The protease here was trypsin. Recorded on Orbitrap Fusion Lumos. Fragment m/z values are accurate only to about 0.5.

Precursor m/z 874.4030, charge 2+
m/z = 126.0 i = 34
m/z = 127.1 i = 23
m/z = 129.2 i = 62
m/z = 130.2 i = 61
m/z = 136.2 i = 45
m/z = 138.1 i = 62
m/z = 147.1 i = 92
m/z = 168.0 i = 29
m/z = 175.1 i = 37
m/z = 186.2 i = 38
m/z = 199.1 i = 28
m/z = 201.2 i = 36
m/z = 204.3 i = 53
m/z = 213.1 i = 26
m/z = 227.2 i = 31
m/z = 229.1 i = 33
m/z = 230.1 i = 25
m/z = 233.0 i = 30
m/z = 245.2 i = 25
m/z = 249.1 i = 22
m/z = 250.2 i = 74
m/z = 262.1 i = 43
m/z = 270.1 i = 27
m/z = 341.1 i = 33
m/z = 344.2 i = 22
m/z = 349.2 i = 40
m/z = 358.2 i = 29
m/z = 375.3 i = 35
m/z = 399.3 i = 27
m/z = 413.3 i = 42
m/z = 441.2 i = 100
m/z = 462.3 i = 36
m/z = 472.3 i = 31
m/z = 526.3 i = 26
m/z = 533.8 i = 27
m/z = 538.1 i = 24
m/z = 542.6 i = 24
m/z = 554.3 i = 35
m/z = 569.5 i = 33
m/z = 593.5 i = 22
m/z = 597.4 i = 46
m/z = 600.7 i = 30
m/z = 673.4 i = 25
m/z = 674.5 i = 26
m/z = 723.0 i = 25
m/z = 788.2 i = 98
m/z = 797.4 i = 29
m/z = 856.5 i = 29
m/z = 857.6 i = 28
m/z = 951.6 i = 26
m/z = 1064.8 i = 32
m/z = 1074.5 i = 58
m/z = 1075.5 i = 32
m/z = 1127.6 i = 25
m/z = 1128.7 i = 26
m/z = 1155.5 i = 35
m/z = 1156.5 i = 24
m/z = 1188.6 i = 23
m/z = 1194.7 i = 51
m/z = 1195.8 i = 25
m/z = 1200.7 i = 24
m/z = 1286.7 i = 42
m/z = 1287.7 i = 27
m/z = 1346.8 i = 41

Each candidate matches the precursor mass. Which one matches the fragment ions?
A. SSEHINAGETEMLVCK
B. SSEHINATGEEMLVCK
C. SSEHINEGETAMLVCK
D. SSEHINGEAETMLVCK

Which one? C, SSEHINEGETAMLVCK.

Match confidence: 99%
Annotated peaks: y1-H2O at 129.2 | a2 or y1 at 147.1 | b2 at 175.1 | y2 at 250.2 | y3 at 349.2 | a4 at 413.3 | b4 at 441.2 | y4 at 462.3 | a5 at 526.3 | b5 at 554.3 | y5 at 593.5 | y13^2 at 723.0 | b7 at 797.4 | y9 at 951.6 | b11 at 1155.5 | b11 iso1 at 1156.5 | y11 at 1194.7 | y11 iso1 at 1195.8 | b12 at 1286.7 | b12 iso1 at 1287.7